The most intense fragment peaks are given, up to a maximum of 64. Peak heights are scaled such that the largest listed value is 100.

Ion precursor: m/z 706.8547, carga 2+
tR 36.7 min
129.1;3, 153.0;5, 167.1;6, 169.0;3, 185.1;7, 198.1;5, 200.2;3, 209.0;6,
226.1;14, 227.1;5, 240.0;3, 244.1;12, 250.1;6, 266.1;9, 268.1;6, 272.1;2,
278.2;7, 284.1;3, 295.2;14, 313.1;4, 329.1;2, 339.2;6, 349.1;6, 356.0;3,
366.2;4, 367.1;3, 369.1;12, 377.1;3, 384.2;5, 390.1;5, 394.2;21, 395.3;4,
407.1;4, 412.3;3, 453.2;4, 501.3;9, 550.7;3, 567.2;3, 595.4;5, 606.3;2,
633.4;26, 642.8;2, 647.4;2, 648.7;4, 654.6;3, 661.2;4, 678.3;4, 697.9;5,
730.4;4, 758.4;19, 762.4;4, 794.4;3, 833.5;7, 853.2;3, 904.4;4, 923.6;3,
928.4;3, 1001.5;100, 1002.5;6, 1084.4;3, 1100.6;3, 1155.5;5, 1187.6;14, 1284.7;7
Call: (+57.02)-APSVPAAEPEYPK
How sure: 80%
Runners-up: -
Neutral mass: 1411.695 Da
Labelled peaks:
* 244.1 = y(2)
* 407.1 = y(3)
* 633.4 = y(5)
* 833.5 = y(7)
* 904.4 = y(8)
* 1001.5 = y(9)
* 501.3 = y(9)++
* 1100.6 = y(10)
* 1187.6 = y(11)
* 1284.7 = y(12)
* 226.1 = b(2)
* 313.1 = b(3)
* 412.3 = b(4)
* 295.2 = b(3)-H2O
* 394.2 = b(4)-H2O
* 198.1 = a(2)
* 697.9 = precursor-H2O++
* 395.3 = b(4)-H2O M+1
* 1002.5 = y(9) M+1

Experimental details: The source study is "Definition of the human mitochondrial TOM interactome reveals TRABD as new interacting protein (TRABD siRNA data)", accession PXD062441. The specimen is from Homo sapiens. SILAC-labelled HEK293 Flp-In T-REx cells, siRNA knockdown for 72 h, equal lysate amounts mixed, urea lysis, reduction/alkylation, tryptic in-solution digestion; Vanquish Neo UHPLC coupled to Orbitrap Ascend Tribrid. Conditions of this sample: strain: HEK293 Flp-In T-REx; material: whole cell lysate; medium: SILAC DMEM high glucose with 10% dialyzed FBS; time: 72 h after siRNA transfection; silac mix: TRABD siRNA versus non-targeting siRNA. Proteins were digested with trypsin. How were the spectra acquired? On Orbitrap Ascend, using HCD. Fragment tolerance: 0.5 m/z.